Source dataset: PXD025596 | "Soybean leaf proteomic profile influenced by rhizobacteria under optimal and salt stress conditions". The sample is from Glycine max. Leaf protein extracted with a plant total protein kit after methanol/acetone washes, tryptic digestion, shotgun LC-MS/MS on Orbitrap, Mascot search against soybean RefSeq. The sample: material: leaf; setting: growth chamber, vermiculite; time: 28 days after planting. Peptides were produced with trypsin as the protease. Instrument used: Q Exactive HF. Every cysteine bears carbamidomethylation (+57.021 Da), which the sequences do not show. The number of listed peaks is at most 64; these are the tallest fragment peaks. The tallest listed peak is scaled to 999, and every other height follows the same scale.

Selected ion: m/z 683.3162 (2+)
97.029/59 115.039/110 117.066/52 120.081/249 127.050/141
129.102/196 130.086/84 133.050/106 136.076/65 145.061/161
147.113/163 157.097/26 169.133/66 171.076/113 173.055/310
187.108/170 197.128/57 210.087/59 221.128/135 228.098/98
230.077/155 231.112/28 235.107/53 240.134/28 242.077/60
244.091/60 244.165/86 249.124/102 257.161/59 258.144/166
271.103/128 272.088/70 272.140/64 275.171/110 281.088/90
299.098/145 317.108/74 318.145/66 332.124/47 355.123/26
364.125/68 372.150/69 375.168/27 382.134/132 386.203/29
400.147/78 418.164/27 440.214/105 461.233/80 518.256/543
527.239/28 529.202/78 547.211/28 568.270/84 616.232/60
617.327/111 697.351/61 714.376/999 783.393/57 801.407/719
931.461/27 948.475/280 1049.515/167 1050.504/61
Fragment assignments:
- immonium F, 120.081
- y1-H2O, 129.102
- y1-NH3, 130.086
- a2, 145.061
- y1, 147.113
- internal VG, 157.097
- internal PV-CO, 169.133
- b2, 173.055
- internal PV, 197.128
- internal TF-CO, 221.128
- b3, 230.077
- internal TF-H2O, 231.112
- internal FS, 235.107
- internal GGE, 244.091
- internal TF, 249.124
- y2-H2O, 257.161
- y2-NH3, 258.144
- y2, 275.171
- b4-H2O, 299.098
- b4, 317.108
- internal GGEQ, 372.150
- y3-H2O, 386.203
- b5-H2O, 400.147
- internal PVGGE, 440.214
- y4, 461.233
- y5, 518.256
- b6-H2O, 547.211
- internal PVGGEQ, 568.270
- y6, 617.327
- y7-NH3, 697.351
- y7, 714.376
- y8-H2O, 783.393
- y8, 801.407
- y9, 948.475
- y10, 1049.515
Putative peptide: GDGSTFSPVGGEQK
Estimated confidence: secure, 99%
Chemical formula: C57H88N16O23
Monoisotopic mass: 1364.6208 Da
Precursor mass error: -2.2 ppm
Matched intensity: 73%
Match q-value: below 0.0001
Precursor neutral mass: 1364.618 Da